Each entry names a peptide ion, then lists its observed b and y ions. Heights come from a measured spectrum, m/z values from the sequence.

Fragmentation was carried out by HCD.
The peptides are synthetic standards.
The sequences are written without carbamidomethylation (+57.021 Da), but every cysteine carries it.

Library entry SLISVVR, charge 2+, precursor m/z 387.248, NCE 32
460.29 / 1.00 <y4>
573.37 / 0.96 <y5>
201.12 / 0.36 <b2>
175.12 / 0.26 <y1>
373.26 / 0.13 <y3>
274.19 / 0.06 <y2>

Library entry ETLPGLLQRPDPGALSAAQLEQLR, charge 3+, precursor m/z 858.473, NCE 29
1115.62 / 1.00 <y21^2+>
1015.55 / 0.31 <y9>
857.48 / 0.27 <y7>
1353.75 / 0.27 <y13>
231.10 / 0.21 <b2>
658.39 / 0.21 <y5>
786.45 / 0.21 <y6>
982.04 / 0.21 <y18^2+>
545.30 / 0.18 <y4>
928.52 / 0.18 <y8>
1067.09 / 0.15 <y20^2+>
925.50 / 0.12 <y17^2+>
416.26 / 0.10 <y3>
175.12 / 0.09 <y1>
677.38 / 0.08 <y13^2+>
861.47 / 0.08 <y16^2+>
1128.64 / 0.08 <y10>
723.39 / 0.06 <b14^2+>
611.34 / 0.05 <b6>
1038.58 / 0.05 <y19^2+>
1172.16 / 0.05 <y22^2+>
288.20 / 0.04 <y2>
687.87 / 0.04 <b13^2+>
1220.66 / 0.04 <b11>
344.18 / 0.03 <b3>
498.26 / 0.03 <b5>
508.28 / 0.03 <y9^2+>
724.42 / 0.03 <b7>
1008.58 / 0.03 <b9>
429.25 / 0.01 <y7^2+>
1445.77 / 0.01 <b14>
1565.83 / 0.01 <y15>

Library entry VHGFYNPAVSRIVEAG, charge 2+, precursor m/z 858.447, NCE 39
237.13 / 1.00 <b2>
998.56 / 0.63 <y10>
294.16 / 0.57 <b3>
1479.76 / 0.48 <y14>
1112.61 / 0.25 <y11>
1275.67 / 0.24 <y12>
1422.74 / 0.12 <y13>
731.40 / 0.09 <y7>
441.22 / 0.07 <b4>
830.47 / 0.06 <y8>
901.51 / 0.06 <y9>
718.33 / 0.05 <b6>
604.29 / 0.04 <b5>
644.37 / 0.03 <y6>
808.91 / 0.03 <y15^2+>
147.08 / 0.02 <y2>
886.42 / 0.02 <b8>

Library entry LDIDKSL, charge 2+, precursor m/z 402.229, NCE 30
690.37 / 1.00 <y6>
575.34 / 0.73 <y5>
229.12 / 0.64 <b2>
462.26 / 0.56 <y4>
132.10 / 0.41 <y1>
347.23 / 0.35 <y3>
672.36 / 0.26 <b6>
219.13 / 0.05 <y2>

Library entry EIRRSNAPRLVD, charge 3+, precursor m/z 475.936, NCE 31
599.35 / 1.00 <y5>
134.04 / 0.33 <y1>

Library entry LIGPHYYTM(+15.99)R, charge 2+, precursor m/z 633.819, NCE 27
520.73 / 1.00 <y8^2+>
492.22 / 0.27 <y7^2+>
577.28 / 0.25 <y9^2+>
1040.46 / 0.20 <y8>
443.70 / 0.19 <y6^2+>
749.33 / 0.12 <y5>
586.27 / 0.08 <y4>
227.18 / 0.07 <b2>
983.44 / 0.06 <y7>
175.12 / 0.04 <y1>
681.37 / 0.04 <b6>
284.20 / 0.03 <b3>
423.20 / 0.03 <y3>
518.31 / 0.03 <b5>
886.39 / 0.02 <y6>
945.48 / 0.01 <b8>

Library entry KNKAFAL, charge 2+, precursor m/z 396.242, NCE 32
132.10 / 1.00 <y1>
203.14 / 0.35 <y2>
243.15 / 0.22 <b2>
663.38 / 0.21 <y6>
442.28 / 0.15 <b4>
660.38 / 0.11 <b6>
549.34 / 0.10 <y5>
371.24 / 0.07 <b3>
589.35 / 0.07 <b5>

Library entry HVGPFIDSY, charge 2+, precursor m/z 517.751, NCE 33
538.28 / 1.00 <b5>
182.08 / 0.96 <y1>
269.11 / 0.55 <y2>
766.39 / 0.51 <b7>
237.13 / 0.42 <b2>
651.36 / 0.40 <b6>
853.42 / 0.15 <b8>
294.16 / 0.12 <b3>
391.21 / 0.05 <b4>
384.14 / 0.03 <y3>
326.18 / 0.02 <b6^2+>

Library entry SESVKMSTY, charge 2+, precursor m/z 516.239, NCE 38
217.08 / 1.00 <b2>
182.08 / 0.81 <y1>
629.30 / 0.50 <y5>
815.40 / 0.27 <y7>
283.13 / 0.25 <y2>
304.11 / 0.22 <b3>
662.32 / 0.13 <b6>
728.36 / 0.09 <y6>
749.35 / 0.06 <b7>
403.18 / 0.05 <b4>
375.18 / 0.04 <b7^2+>
370.16 / 0.03 <y3>
501.20 / 0.03 <y4>
850.40 / 0.03 <b8>

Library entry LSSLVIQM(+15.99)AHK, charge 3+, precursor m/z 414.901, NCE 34
743.39 / 1.00 <y6>
201.12 / 0.95 <b2>
288.16 / 0.56 <b3>
284.17 / 0.55 <y2>
630.30 / 0.53 <y5>
842.46 / 0.49 <y7>
502.24 / 0.32 <y4>
355.21 / 0.27 <y3>
147.11 / 0.18 <y1>
372.20 / 0.18 <y6^2+>
421.73 / 0.15 <y7^2+>
955.54 / 0.06 <y8>
315.66 / 0.05 <y5^2+>
478.27 / 0.05 <y8^2+>
401.24 / 0.04 <b4>
500.31 / 0.04 <b5>
521.79 / 0.01 <y9^2+>

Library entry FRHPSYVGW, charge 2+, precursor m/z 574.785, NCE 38
788.38 / 1.00 <b6>
262.12 / 0.92 <y2>
205.10 / 0.87 <y1>
313.16 / 0.75 <b5^2+>
441.24 / 0.72 <b3>
625.32 / 0.45 <b5>
944.47 / 0.31 <b8>
887.45 / 0.24 <b7>
394.70 / 0.16 <b6^2+>
538.29 / 0.06 <b4>
444.23 / 0.05 <b7^2+>
472.74 / 0.04 <b8^2+>
361.19 / 0.03 <y3>
708.34 / 0.03 <y6>
269.65 / 0.02 <b4^2+>
1001.50 / 0.02 <y8>

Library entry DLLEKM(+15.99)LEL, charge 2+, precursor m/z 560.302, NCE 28
229.12 / 1.00 <b2>
132.10 / 0.50 <y1>
891.49 / 0.46 <y7>
778.40 / 0.44 <y6>
859.46 / 0.33 <b7>
649.36 / 0.30 <y5>
446.25 / 0.26 <y7^2+>
988.50 / 0.26 <b8>
342.20 / 0.24 <b3>
746.38 / 0.24 <b6>
471.24 / 0.11 <b4>
599.34 / 0.09 <b5>
261.14 / 0.07 <y2>
373.69 / 0.07 <b6^2+>
494.75 / 0.06 <b8^2+>
521.26 / 0.06 <y4>
430.23 / 0.04 <b7^2+>

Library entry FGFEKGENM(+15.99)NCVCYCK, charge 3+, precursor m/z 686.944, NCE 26
956.38 / 1.00 <y15^2+>
630.24 / 0.90 <y4>
956.86 / 0.79 <b15^2+>
927.87 / 0.72 <y14^2+>
729.31 / 0.62 <y5>
205.10 / 0.41 <b2>
307.14 / 0.40 <y2>
889.34 / 0.39 <y6>
1003.38 / 0.33 <y7>
854.33 / 0.32 <y13^2+>
470.21 / 0.23 <y3>
909.41 / 0.22 <b8>
585.75 / 0.20 <b10^2+>
528.73 / 0.16 <b9^2+>
147.11 / 0.15 <y1>
789.81 / 0.14 <y12^2+>
575.71 / 0.12 <y8^2+>
795.37 / 0.12 <b7>
455.21 / 0.10 <b8^2+>
481.21 / 0.10 <b4>
632.73 / 0.10 <y9^2+>
1056.45 / 0.10 <b9>
352.17 / 0.05 <b3>
502.19 / 0.04 <y7^2+>
1170.49 / 0.04 <b10>
445.17 / 0.03 <y6^2+>
365.16 / 0.02 <y5^2+>

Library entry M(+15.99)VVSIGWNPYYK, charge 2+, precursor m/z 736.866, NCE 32
570.29 / 1.00 <y4>
247.11 / 0.63 <b2>
346.18 / 0.63 <b3>
1127.55 / 0.44 <y9>
927.44 / 0.41 <y7>
1226.62 / 0.29 <y10>
310.18 / 0.25 <y2>
684.34 / 0.23 <y5>
147.11 / 0.19 <y1>
1040.52 / 0.12 <y8>
870.41 / 0.09 <y6>
433.21 / 0.07 <b4>
473.24 / 0.05 <y3>
903.44 / 0.03 <b8>
1325.69 / 0.02 <y11>